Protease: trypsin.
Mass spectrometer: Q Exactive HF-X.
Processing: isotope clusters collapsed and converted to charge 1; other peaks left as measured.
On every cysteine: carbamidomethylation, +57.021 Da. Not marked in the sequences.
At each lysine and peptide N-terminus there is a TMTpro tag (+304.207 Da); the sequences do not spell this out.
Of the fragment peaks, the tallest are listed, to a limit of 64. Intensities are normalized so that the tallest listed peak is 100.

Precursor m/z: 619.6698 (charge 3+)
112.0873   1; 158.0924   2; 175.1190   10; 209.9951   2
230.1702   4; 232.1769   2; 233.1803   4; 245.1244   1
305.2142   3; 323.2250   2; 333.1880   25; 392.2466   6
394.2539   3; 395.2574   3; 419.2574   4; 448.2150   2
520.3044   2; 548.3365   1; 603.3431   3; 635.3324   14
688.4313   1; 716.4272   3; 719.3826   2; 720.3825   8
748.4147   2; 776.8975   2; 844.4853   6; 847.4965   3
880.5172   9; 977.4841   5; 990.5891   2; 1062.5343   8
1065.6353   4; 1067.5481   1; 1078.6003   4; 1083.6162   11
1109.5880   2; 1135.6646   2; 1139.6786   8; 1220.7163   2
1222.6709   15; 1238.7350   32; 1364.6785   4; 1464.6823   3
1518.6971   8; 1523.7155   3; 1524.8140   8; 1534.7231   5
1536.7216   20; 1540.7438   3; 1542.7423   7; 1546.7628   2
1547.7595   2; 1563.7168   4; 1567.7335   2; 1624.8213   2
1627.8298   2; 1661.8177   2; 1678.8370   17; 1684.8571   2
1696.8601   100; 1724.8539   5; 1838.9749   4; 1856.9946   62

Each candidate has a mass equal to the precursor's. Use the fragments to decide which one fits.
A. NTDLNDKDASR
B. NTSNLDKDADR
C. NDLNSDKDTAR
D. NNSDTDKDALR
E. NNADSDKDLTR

A, NTDLNDKDASR.

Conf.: 99%
Assigned peaks: 1856.9946 (prec); 333.1880 (y3); 1222.6709 (y8); 635.3324 (b3); 175.1190 (y1); 880.5172 (y5); 1524.8140 (b8); 977.4841 (b6); 419.2574 (b1); 305.2142 (tag ion); 158.0924 (y1-NH3); 1109.5880 (y7); 520.3044 (b2); 748.4147 (b4); 448.2150 (y4); 245.1244 (y2-NH3); 112.0873 (imm. R-NH3)